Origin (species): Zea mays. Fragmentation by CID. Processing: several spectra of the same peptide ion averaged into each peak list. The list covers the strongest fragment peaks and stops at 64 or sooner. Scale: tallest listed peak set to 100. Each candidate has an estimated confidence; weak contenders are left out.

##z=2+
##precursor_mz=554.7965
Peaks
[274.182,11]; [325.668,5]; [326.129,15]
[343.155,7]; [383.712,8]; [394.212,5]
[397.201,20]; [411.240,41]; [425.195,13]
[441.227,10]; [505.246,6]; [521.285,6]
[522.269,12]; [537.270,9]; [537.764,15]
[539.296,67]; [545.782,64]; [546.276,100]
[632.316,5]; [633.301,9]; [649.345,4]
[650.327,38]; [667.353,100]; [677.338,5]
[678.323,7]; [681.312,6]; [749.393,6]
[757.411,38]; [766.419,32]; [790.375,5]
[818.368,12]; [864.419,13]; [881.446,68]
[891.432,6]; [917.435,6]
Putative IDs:
#1 QVDVQQHVR, 99%
PTMs: none
Molecular formula: C46H77N17O15
Intensity explained: 83%
Bonds covered: 6 of 8
Annotated peaks: 274.182 (y2), 411.240 (y3), 539.296 (y4), 667.353 (y5), 766.419 (y6), 383.712 (y6++), 881.446 (y7), 441.227 (y7++), 343.155 (b3), 394.212 (y3-NH3), 521.285 (y4-H2O), 522.269 (y4-NH3), 650.327 (y5-NH3), 325.668 (y5-NH3++), 749.393 (y6-NH3), 864.419 (y7-NH3), 326.129 (b3-NH3), 425.195 (b4-NH3), 681.312 (b6-NH3), 818.368 (b7-NH3), 917.435 (b8-NH3), 545.782 (p-H2O++), 546.276 (p-NH3++)